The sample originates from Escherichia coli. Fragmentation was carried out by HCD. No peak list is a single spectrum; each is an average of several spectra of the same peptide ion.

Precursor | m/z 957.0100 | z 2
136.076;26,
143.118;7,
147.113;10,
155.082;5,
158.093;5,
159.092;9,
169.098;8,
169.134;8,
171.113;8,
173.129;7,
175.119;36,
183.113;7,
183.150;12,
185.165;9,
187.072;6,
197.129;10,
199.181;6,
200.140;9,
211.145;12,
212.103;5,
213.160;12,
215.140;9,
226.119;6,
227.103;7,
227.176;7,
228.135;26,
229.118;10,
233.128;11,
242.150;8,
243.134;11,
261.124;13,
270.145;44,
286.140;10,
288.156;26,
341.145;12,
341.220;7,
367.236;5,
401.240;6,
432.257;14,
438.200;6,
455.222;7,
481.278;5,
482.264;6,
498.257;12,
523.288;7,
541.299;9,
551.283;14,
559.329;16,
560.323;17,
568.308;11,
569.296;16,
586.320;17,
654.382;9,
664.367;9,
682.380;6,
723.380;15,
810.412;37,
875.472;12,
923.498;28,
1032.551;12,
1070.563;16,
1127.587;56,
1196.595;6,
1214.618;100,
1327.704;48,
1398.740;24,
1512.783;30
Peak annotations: {"y1 +R": 175.12, "y4 +GSL": 432.26, "y6 +YQ": 723.38, "y7 +S": 810.41, "y8 +L": 923.50, "y9 +F": 1070.56, "y10 +G": 1127.59, "y11 +S": 1214.62, "y12 +I": 1327.70, "y13 +A": 1398.74, "y14 +N": 1512.78, "b3 +SSL": 288.16, "b4 +L": 401.24, "b6 +NA": 586.32, "y1-NH3": 158.09, "b3-H2O": 270.15, "b5-NH3": 498.26, "b6-H2O": 568.31, "b6-NH3": 569.30, "b7-NH3": 682.38, "LL-CO internal": 199.18, "LN-CO internal": 200.14, "LL internal": 227.18, "LN internal": 228.14, "LLN internal": 341.22, "imm(Y)": 136.08}
Likeliest peptide: SSLLNAISGFLSYQGSLR - possible; alternatively SSLLNALSGFLSYQGSLR - possible